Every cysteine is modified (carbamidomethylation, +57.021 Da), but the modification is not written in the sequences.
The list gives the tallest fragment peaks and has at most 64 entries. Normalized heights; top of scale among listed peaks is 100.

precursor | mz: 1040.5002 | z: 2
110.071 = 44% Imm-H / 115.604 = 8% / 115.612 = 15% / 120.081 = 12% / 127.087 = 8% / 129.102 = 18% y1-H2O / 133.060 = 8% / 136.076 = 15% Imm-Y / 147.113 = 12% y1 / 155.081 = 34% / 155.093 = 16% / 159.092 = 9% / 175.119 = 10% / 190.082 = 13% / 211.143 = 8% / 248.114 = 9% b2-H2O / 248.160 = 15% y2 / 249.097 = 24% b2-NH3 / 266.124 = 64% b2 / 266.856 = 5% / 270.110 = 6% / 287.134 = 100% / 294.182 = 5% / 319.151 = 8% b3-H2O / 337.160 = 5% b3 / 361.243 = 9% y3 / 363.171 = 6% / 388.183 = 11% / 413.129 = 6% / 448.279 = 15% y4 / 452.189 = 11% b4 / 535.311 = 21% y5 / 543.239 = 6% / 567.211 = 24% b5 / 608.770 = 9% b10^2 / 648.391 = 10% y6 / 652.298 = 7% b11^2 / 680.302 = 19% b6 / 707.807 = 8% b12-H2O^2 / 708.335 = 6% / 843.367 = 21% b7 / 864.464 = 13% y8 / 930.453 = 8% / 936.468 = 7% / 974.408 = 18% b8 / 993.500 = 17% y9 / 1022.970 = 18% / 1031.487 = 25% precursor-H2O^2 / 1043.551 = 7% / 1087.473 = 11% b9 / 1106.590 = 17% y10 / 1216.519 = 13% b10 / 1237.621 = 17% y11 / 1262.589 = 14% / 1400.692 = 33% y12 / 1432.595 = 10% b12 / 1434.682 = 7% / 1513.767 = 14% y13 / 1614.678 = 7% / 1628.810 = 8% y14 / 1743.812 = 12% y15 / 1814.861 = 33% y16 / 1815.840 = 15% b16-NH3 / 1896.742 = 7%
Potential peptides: {"HQADDIYMLESEISSLTK": "99%"}
Modifications: none
Monoisotopic mass: 2078.9830 Da
Precursor mass error: +1.4 ppm
Bond coverage: 16 of 17
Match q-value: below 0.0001
Source protein: Ubiquitin-conjugating enzyme E2C-binding protein (AXG93_3036s1390, A0A176W8R7)
Residues: 591-608
Species: Marchantia polymorpha
Precursor neutral mass: 2078.986 Da

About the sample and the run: The sample under study is from Marchantia polymorpha. The protease used was trypsin. MS instrument: Q Exactive Plus | fragmentation: HCD.